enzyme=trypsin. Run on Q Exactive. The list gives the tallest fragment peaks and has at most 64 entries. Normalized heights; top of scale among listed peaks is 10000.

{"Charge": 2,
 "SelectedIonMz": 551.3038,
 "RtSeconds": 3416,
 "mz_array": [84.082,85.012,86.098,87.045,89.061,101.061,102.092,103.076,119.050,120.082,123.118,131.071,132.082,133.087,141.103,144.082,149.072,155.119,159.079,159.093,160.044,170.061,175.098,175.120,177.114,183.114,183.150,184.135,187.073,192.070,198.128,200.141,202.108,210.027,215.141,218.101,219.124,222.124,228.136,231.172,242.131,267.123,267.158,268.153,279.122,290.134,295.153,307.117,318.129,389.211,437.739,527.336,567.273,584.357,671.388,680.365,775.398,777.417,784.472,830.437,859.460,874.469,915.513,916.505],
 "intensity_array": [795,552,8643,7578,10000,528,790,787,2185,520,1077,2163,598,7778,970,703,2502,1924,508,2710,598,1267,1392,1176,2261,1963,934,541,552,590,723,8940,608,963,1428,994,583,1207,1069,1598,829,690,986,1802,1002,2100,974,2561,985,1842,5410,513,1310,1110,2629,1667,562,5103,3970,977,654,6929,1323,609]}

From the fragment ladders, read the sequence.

Precursor at m/z 551.3038 and 2+, hence neutral mass 1100.593 Da.

y fragments, read from the C-terminus, starting with one water and one proton (19.018):
y1 175.120: +156.102 = R
y ion 527.336: +352.216 = an unresolved gap
y ion 584.357: +57.021 = G
y ion 671.388: +87.031 = S
y ion 784.472: +113.084 = L/I
y ion 915.513: +131.041 = M
From the final y ion to the whole peptide (MH+): 186.09 = W

Result: WMLSG[gap 352.216]R, incomplete where a mass is shown. Leu and Ile weigh the same, so both are written L.

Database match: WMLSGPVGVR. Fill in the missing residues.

352.216 = PVGV (calculated 352.211)
Peptide mass: 1100.580 Da (calculated).

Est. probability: 99%
Matched peaks: 175.120 y1, 527.336 y5, 584.357 y6, 671.388 y7, 784.472 y8, 915.513 y9, 318.129 b2, 290.134 a2, 86.098 L/I immonium, 159.093 W immonium